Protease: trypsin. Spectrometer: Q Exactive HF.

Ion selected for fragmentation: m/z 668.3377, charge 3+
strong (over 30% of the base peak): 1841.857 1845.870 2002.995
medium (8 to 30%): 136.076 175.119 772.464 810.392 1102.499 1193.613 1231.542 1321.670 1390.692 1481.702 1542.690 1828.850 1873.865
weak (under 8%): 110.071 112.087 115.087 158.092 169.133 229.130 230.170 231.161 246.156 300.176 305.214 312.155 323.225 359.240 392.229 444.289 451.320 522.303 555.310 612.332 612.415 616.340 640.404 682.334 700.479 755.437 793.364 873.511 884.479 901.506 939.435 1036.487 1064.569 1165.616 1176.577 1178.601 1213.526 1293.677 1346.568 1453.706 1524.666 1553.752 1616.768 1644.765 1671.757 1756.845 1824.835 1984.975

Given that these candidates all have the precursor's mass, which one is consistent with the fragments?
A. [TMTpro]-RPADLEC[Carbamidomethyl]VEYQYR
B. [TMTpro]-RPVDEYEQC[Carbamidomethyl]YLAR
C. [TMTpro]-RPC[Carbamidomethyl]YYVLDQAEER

[TMTpro]-RPVDEYEQC[Carbamidomethyl]YLAR, labeled B.

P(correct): 99%
Peak labels: 175.119 [y1+]; 246.156 [y2+]; 359.240 [y3+]; 522.303 [y4+]; 682.334 [y5+]; 810.392 [y6+]; 939.435 [y7+]; 1102.499 [y8+]; 1231.542 [y9+]; 1346.568 [y10+]; 1542.690 [y12+]; 231.161 [b1++]; 772.464 [b4+]; 901.506 [b5+]; 1064.569 [b6+]; 1193.613 [b7+]; 1321.670 [b8+]; 1481.702 [b9+]; 1644.765 [b10+]; 158.092 [y1-NH3+]; 229.130 [y2-NH3+]; 793.364 [y6-NH3+]; 1213.526 [y9-H2O+]; 1524.666 [y12-H2O+]; 640.404 [b3-NH3+]; 755.437 [b4-NH3+]; 884.479 [b5-NH3+]; 1176.577 [b7-NH3+]; 873.511 [a5+]; 1165.616 [a7+]; 1293.677 [a8+]; 1453.706 [a9+]; 1616.768 [a10+]; 2002.995 [prec+]; 312.155 [internal-PVD]; 112.087 [Imm-R-NH3]; 136.076 [Imm-Y]; 305.214 [whole tag]